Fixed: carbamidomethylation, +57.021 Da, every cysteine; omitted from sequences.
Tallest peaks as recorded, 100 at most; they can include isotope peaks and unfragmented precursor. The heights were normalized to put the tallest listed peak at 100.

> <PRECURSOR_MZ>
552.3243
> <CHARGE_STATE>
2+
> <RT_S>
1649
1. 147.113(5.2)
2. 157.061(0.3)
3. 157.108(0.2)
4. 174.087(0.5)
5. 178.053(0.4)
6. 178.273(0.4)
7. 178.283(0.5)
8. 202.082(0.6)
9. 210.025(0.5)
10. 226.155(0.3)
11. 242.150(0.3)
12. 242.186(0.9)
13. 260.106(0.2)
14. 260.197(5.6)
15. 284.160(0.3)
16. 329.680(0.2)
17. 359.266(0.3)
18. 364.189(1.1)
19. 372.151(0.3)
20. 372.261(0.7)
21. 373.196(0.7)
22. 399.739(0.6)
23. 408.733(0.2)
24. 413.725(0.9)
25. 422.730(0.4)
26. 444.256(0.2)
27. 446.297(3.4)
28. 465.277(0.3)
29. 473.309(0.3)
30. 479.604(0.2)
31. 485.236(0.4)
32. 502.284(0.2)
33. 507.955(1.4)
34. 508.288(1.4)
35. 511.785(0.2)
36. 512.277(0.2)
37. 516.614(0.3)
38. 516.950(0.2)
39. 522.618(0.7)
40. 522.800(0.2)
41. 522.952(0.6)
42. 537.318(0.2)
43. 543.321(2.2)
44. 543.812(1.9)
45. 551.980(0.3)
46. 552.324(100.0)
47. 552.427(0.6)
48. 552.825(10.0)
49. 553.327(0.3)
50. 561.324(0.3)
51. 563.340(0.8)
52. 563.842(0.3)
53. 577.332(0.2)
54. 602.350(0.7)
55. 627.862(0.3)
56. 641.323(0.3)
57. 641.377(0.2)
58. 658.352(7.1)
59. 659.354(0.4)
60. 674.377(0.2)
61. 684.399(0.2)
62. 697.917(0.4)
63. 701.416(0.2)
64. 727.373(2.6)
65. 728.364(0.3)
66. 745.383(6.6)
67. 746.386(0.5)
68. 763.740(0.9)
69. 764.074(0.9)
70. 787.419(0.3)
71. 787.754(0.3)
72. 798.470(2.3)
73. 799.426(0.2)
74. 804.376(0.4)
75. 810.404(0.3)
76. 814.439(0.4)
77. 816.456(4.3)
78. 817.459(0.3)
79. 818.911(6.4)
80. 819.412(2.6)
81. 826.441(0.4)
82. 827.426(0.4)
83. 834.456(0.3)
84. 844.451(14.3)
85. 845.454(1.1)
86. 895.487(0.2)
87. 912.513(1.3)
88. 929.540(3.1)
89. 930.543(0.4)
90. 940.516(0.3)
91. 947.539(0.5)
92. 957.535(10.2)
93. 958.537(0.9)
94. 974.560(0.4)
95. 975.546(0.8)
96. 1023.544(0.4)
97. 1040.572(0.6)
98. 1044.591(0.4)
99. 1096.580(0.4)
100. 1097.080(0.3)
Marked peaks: y1 +K (147.113); y2 +L (260.197); y3 +V (359.266); y4 +S (446.297); y5 +D (561.324); y8 +SSV (834.456); y9 +L (947.539); b4 (444.256); b5 +V (543.321); b6 +D (658.352); b6^2+ (329.680); b7 +S (745.383); b7^2+ (373.196); b8 +V (844.451); b8^2+ (422.730); b9 +L (957.535); y2-H2O (242.186); b6-NH3 (641.323); b7-H2O (727.373); b7-NH3 (728.364); b7-H2O^2+ (364.189); b8-H2O (826.441); b8-NH3 (827.426); b8-H2O^2+ (413.725); b9-NH3 (940.516); a8 (816.456); a9 (929.540); precursor-NH3^2+ (543.812); precursor^2+ (552.324); precursor^2+ M+1 (552.825); precursor^2+ M+2 (553.327); b6 M+1 (659.354); b7 M+1 (746.386); a8 M+1 (817.459); b8 M+1 (845.454); a9 M+1 (930.543); b9 M+1 (958.537)
Proposed peptide: RLSSVDSVLK
Estimated confidence: confident
Mods: none; Molecular formula: C47H86N14O16; Explained intensity: 83%; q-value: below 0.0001; Measured neutral mass: 1102.634 Da; Order not fixed by the main ion series: none

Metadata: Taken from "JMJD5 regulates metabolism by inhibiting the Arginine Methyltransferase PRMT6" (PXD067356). Species listed for the study: Homo sapiens and Mus musculus. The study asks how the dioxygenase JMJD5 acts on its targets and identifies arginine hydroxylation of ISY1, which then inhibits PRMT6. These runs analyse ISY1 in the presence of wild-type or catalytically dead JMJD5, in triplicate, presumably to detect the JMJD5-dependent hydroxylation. Recorded for this sample: genotype: JMJD5 catalytically dead mutant. Peptides were produced with trypsin as the protease. Note that the data were acquired on Orbitrap Fusion Lumos with HCD fragmentation.